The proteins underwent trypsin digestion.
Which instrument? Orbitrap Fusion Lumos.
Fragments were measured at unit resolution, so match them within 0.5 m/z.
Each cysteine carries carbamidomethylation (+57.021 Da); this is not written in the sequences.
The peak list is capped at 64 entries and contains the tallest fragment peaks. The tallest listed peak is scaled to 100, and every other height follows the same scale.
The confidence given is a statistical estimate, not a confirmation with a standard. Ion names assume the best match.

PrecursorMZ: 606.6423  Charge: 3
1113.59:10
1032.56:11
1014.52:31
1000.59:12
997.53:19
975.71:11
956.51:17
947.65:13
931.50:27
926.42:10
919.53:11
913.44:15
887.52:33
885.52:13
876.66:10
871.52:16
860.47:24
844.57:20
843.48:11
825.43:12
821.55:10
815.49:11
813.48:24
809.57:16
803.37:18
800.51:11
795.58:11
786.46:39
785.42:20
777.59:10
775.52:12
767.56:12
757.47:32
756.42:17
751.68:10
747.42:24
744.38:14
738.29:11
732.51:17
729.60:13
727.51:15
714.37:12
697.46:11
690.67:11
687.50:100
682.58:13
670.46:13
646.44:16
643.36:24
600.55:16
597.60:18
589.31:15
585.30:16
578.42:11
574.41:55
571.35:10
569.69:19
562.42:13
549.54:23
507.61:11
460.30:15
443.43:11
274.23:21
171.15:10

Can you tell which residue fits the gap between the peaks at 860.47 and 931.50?
Peak-to-peak difference 71.03; matches alanine (A), residue mass 71.04.

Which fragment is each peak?
171.15 (b2), 274.23 (y2), 460.30 (y4), 574.41 (y5), 670.46 (y6-NH3), 687.50 (y6), 714.37 (b8-H2O), 785.42 (b9-H2O), 786.46 (y7), 803.37 (b9), 813.48 (b18-H2O²⁺), 860.47 (b10), 887.52 (y8), 913.44 (b11-H2O), 931.50 (b11), 1014.52 (b12-H2O), 1032.56 (b12), 1113.59 (b13-H2O)

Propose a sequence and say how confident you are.
AVANGFGDAGATVINADVR
Estimated confidence: firm
Could also be: none close

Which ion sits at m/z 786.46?
At m/z 786.46 the ion is y7, which denotes the last 7 residues (VINADVR), charge 1+.

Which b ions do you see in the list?
b2, b9, b10, b11 and b12.